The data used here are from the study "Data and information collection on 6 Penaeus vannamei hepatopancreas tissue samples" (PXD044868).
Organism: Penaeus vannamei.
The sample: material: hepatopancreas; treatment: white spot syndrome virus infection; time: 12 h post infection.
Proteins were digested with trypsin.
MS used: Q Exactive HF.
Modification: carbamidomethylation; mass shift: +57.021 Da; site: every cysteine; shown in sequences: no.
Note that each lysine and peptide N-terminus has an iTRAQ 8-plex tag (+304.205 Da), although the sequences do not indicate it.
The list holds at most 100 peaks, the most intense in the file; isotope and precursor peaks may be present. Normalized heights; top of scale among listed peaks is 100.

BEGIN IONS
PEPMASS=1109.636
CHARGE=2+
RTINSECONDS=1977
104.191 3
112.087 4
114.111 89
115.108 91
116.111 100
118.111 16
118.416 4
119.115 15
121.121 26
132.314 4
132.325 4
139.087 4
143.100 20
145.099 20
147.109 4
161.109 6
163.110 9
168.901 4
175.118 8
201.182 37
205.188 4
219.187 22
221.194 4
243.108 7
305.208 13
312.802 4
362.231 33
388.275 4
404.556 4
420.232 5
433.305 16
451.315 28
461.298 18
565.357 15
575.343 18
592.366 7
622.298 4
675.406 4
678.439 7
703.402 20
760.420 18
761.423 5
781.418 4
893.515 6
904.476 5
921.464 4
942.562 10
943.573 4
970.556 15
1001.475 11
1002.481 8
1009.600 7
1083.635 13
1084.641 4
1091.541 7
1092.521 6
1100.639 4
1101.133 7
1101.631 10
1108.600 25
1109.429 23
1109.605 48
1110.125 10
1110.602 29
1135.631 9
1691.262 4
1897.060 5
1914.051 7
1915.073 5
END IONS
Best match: GVNQGPIINQSQLNK [99%]
Elemental formula: C82[13C]14H164N28[15N]2O29; Calculated mass: 2217.2691 Da; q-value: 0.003; Species: Penaeus vannamei; Order not shown by the fragments: P6-I7, N9-Q12
Peak assignments:
ion	m/z
y(1)	451.315
y(2)	565.357
y(3)	678.439
y(7)	1135.631
b(1)	362.231
b(2)	461.298
b(3)	575.343
b(4)	703.402
b(5)	760.420
b(7)	970.556
b(8)	1083.635
a(2)	433.305
a(4)	675.406
a(7)	942.562
p-H2O++	1100.639
p-NH3++	1101.133
internal-NQ	243.108
cleaved tag	305.208
reporter ion	114.111
reporter ion	115.108
reporter ion	116.111
reporter ion	118.111
reporter ion	119.115
reporter ion	121.121
b(5) isotope	761.423
a(7) isotope	943.573
b(8) isotope	1084.641
p-NH3++ isotope	1101.631